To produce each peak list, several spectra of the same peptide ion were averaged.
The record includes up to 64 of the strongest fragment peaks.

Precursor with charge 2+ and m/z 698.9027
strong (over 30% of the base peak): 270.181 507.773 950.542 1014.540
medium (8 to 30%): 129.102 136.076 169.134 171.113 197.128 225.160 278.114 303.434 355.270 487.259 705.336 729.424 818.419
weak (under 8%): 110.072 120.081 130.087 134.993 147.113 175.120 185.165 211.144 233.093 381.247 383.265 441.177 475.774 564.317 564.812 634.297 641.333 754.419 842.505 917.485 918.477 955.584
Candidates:
1) LGVIPVLAM(ox)PSQR	0.99
Calculated mass: 1395.7908 Da | Backbone bonds with an ion: 9 of 12 | Residues the ladder does not order: L1-G2, P10-Q12
Interpreted peaks: 175.120 (y1) | 487.259 (y4) | 634.297 (y5) | 705.336 (y6) | 818.419 (y7) | 917.485 (y8) | 1014.540 (y9) | 507.773 (y9++) | 564.317 (y10++) | 171.113 (b2) | 270.181 (b3) | 383.265 (b4) | 641.333 (y6-CH4SO) | 754.419 (y7-CH4SO) | 950.542 (y9-CH4SO) | 475.774 (y9-CH4SO++) | 355.270 (a4) | 169.134 (int(PV-CO)) | 197.128 (int(PV)) | 211.144 (int(IP)) | 381.247 (int(PVLA)) | 564.812 (y10++ iso1) | 918.477 (y8 iso1)

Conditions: The sample comes from Escherichia coli. Fragmentation mode: HCD.